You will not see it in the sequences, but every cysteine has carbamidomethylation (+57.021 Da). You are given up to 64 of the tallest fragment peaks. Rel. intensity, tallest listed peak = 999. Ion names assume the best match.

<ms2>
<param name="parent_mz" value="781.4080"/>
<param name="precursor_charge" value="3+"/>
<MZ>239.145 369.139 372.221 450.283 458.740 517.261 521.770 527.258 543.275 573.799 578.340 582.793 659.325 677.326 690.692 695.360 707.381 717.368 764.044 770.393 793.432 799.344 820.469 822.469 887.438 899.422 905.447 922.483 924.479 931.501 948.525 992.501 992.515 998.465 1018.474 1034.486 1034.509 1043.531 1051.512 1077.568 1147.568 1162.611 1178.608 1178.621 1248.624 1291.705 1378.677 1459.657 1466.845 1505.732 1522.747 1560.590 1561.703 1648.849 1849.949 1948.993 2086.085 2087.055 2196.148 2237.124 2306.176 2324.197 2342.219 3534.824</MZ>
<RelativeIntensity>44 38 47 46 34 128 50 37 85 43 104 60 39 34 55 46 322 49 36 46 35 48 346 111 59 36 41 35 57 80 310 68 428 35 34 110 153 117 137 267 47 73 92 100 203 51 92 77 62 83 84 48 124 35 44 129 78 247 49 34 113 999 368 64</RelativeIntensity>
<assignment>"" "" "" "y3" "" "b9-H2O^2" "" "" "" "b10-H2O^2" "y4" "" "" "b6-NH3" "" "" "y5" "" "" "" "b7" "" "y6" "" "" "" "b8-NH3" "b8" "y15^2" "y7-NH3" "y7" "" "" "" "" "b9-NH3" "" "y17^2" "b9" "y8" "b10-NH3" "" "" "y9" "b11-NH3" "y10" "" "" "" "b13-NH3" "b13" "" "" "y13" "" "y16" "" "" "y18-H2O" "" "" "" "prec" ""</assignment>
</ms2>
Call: QKHTQAVEELTEQLEQFKR
Est. probability: 0.99
Modified residues: none
Share of listed intensity explained: 47%
Bond coverage: 14 of 18
Taxon: Mus musculus
Observed mass: 2341.202 Da

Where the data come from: Sample from Mus musculus. Conditions of this sample: material: sperm from caudal epididymis; time: 8 weeks old; multiplexed genotypes: Tmem232 knockout and wild type. Digestion was done with trypsin. Measured on timsTOF Pro. These are deconvoluted peaks, so an ion of higher charge, the precursor included, can appear at its 1+ m/z.